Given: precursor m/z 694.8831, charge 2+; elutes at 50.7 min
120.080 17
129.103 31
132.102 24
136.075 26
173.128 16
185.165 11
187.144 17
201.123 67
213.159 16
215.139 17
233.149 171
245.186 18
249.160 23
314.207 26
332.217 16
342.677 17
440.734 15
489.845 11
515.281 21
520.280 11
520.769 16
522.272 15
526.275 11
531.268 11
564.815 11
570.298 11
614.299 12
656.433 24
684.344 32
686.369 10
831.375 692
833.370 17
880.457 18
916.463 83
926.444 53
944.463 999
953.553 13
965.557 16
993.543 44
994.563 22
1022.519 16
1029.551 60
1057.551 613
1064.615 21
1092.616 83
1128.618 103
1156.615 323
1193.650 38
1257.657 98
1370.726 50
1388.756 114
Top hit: RPNGTSAM(+15.99)LLVTL
Confidence: very strong
Error: +1.7 ppm
Intensity explained: 89%
Bonds covered: 7 of 12
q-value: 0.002
Assigned peaks: {"b9": 944.463, "b8": 831.375, "b10": 1057.551, "b11": 1156.615, "y2": 233.149, "p": 1388.756, "a11": 1128.618, "b12": 1257.657, "b11-CH4SO": 1092.616, "a9": 916.463, "internal-VT": 201.123, "a10": 1029.551, "b9-H2O": 926.444, "b10-CH4SO": 993.543, "b7": 684.344, "y3-H2O": 314.207, "y1": 132.102, "b7²⁺": 342.677, "y2-H2O": 215.139, "internal-VT-CO": 173.128, "b10-NH3²⁺": 520.769, "internal-LV": 213.159, "y3": 332.217, "b11-NH3²⁺": 570.298, "internal-LV-CO": 185.165, "b5": 526.275, "b10-H2O²⁺": 520.280, "p-NH3²⁺": 686.369}

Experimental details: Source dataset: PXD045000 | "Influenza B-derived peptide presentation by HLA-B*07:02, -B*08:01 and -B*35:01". Sample from Homo sapiens. Conditions of this sample: strain: C1R.B*07:02; material: B-lymphoblastoid cells; genotype: transfected with HLA-B*07:02; treatment: uninfected; extract: HLA class I peptides immunopurified with W6/32 antibody; fraction: pool 3. The experiment did not involve protease digestion of the sample. What were the spectra measured on? Q Exactive.